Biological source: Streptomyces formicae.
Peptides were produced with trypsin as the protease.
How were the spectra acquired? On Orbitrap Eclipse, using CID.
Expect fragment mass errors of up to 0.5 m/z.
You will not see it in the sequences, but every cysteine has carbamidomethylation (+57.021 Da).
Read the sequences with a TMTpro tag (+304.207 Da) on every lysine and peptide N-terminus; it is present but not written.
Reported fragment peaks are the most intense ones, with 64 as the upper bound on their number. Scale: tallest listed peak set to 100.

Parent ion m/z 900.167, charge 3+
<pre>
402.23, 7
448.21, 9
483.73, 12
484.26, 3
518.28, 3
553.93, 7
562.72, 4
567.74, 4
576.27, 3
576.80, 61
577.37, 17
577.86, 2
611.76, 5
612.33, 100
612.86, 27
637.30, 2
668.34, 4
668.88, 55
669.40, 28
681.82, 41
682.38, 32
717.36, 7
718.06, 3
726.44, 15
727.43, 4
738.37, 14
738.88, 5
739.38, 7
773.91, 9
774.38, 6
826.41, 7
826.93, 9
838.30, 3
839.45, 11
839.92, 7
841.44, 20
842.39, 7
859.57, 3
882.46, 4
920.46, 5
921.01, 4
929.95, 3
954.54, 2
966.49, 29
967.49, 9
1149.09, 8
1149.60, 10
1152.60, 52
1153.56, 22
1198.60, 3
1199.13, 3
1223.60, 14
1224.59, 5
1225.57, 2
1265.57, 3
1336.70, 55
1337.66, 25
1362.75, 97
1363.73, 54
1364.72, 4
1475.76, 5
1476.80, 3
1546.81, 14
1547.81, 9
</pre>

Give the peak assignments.
402.23 y3 +VQR | 726.44 y6 +PQV | 841.44 y7 +D | 954.54 y8 +I | 1265.57 y11 +LPT | 1362.75 y12 +P | 681.82 y12^2 | 1475.76 y13 +L | 738.37 y13^2 | 739.38 b4 | 838.30 b5 +V | 448.21 b6^2 +G | 966.49 b7 +A | 483.73 b7^2 | 1223.60 b9 +WA | 1336.70 b10 +L | 668.88 b10^2 | 717.36 b11^2 +P | 1149.60 b19^2 | 1198.60 b20^2 +V | 484.26 y4-NH3 | 920.46 b15-H2O^2 | 576.80 y10^2 or b8^2 | 612.33 y5-NH3 or b9^2 | 773.91 y14^2 or b12^2 | 1152.60 y10 or b8 | 1546.81 b12 or y14 | 727.43 y6+i | 842.39 y7+i | 967.49 b7+i | 1224.59 b9+i | 1337.66 b10+i | 1363.73 y12+i | 1476.80 y13+i

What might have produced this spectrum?
  YAAEVGAWALPLPTIDPQVVQR: secure, 99%